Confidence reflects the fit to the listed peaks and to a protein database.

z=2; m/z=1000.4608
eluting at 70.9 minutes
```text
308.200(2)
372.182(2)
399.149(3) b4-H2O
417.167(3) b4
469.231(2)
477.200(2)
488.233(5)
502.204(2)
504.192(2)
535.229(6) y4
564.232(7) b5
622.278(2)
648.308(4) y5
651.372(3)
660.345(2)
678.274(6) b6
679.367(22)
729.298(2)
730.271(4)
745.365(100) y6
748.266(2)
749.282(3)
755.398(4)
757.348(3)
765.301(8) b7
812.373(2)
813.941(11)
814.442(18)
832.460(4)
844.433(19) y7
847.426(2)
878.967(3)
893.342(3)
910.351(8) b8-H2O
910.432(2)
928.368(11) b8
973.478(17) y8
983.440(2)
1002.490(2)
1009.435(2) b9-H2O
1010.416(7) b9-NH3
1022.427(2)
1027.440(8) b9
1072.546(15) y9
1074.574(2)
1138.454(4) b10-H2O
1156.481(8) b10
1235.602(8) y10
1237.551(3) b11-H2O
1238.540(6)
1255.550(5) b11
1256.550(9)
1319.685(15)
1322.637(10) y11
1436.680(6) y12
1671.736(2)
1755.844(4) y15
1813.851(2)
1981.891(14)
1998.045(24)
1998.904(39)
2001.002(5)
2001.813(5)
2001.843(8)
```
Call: EDTAFNSYVEVPIGC(+71.04)ER
How sure: almost certain, 99%
PTMs: propionamide on C15
Monoisotopic mass: 1998.8993 Da
Mass error: +3.9 ppm
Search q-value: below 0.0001
Residues whose order the peaks leave open: E1-D2, T3-A4, G14-R17

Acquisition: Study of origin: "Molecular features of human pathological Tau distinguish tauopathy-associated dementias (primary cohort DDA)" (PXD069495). The sample is from Homo sapiens. Conditions of this sample: material: cerebral cortex; clinical group: chronic traumatic encephalopathy; extract: sarkosyl-insoluble fraction. The digest was prepared with trypsin. Acquisition instrument: timsTOF Pro.